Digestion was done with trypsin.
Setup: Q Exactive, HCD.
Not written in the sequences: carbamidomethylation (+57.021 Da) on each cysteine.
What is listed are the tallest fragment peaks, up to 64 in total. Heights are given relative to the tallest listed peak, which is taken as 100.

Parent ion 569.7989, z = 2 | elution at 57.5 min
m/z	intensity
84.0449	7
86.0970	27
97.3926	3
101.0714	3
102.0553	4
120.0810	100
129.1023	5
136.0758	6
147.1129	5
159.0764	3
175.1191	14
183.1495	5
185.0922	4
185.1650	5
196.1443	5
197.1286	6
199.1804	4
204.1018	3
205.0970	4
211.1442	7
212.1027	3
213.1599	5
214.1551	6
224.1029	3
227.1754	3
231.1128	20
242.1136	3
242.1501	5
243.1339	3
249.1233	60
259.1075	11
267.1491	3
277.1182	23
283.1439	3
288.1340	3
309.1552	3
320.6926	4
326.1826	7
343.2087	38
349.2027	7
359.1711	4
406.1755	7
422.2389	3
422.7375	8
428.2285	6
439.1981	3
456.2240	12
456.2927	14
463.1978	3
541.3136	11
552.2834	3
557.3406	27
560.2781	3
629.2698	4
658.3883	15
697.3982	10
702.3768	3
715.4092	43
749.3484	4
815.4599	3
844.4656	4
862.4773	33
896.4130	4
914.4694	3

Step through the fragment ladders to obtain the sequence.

Precursor (2+) at m/z 569.7989: neutral mass 1137.583 Da.

From a start of water plus a proton (19.018), the y ions read from the C-terminal end:
y1 175.1191: +156.1013 = R
y3 343.2087: +168.0896 = possibly A + P
y4 456.2927: +113.0840 = L/I
y5 557.3406: +101.0479 = T
y6 658.3883: +101.0477 = T
y7 715.4092: +57.0209 = G
y8 862.4773: +147.0681 = F
From the final y ion to the full peptide (MH+): 276.11 = possibly E + F

Result: <276.11>FGTTL<168.0896>R, incomplete where a mass is shown. Any L could be I.

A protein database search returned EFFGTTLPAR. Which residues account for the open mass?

The gap of 276.11 is EF, calculated 276.111.
The gap of 168.0896 is PA, calculated 168.090.
Whole peptide: calculated 1137.582 Da, measured 1137.583.

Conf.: confident
Labelled peaks: 175.1191 = y1; 343.2087 = y3; 456.2927 = y4; 557.3406 = y5; 658.3883 = y6; 715.4092 = y7; 862.4773 = y8; 277.1182 = b2; 326.1826 = y3-NH3; 320.6926 = y6-H2O²⁺; 697.3982 = y7-H2O; 349.2027 = y7-H2O²⁺; 844.4656 = y8-H2O; 422.7375 = y8-H2O²⁺; 259.1075 = b2-H2O; 406.1755 = b3-H2O; 463.1978 = b4-H2O; 102.0553 = a1; 249.1233 = a2; 159.0764 = GT internal; 183.1495 = LP-CO internal; 205.0970 = FG internal; 211.1442 = LP internal; 84.0449 = E-H2O immonium; 86.0970 = L/I immonium; 120.0810 = F immonium